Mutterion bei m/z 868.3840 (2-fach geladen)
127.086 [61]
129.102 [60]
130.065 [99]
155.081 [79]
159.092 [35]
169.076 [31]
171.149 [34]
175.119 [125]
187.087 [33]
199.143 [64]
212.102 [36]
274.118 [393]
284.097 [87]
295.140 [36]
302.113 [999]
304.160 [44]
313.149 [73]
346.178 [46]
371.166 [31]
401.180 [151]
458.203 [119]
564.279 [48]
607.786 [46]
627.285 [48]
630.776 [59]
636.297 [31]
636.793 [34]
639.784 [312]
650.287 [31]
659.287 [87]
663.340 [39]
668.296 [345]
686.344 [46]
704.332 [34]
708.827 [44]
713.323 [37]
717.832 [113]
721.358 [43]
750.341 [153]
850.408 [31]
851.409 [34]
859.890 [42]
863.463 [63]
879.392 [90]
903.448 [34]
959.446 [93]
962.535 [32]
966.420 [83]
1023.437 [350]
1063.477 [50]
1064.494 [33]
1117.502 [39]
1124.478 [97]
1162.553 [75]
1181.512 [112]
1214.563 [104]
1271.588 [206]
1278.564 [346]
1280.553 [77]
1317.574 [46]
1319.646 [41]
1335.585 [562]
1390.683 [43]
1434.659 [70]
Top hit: DWVGPGTGSEGEM[Oxidation]LER
Confidence: very strong
Formula: C72H110N20O28S; Share of listed intensity explained: 81%; Bond coverage: 12 of 15; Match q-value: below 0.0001; Observed mass: 1734.753 Da; Order not fixed by the main ion series: D1-W2, G11-E12, M13-L14
Annotation:
- internal-GP-CO, 127.086
- internal-GP, 155.081
- immonium W, 159.092
- y1, 175.119
- internal-GPG, 212.102
- a2, 274.118
- b2, 302.113
- y2, 304.160
- internal-GPGT, 313.149
- b3, 401.180
- b4, 458.203
- y4, 564.279
- y12-CH4SO(2+), 607.786
- y12-H2O(2+), 630.776
- y13-CH4SO(2+), 636.297
- y12(2+), 639.784
- y13-H2O(2+), 659.287
- y13(2+), 668.296
- y6-CH4SO, 686.344
- y14-H2O(2+), 708.827
- b7, 713.323
- y14(2+), 717.832
- y6, 750.341
- y7, 879.392
- y9-CH4SO, 959.446
- y8, 966.420
- y9, 1023.437
- y10, 1124.478
- y11, 1181.512
- y12-CH4SO, 1214.563
- y13-CH4SO, 1271.588
- y12, 1278.564
- y13-H2O, 1317.574
- y13, 1335.585
- y14, 1434.659

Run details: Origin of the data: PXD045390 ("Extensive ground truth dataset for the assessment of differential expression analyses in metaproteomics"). Proteins were proteolysed with trypsin. Instrument and fragmentation method: Orbitrap Exploris 480, HCD.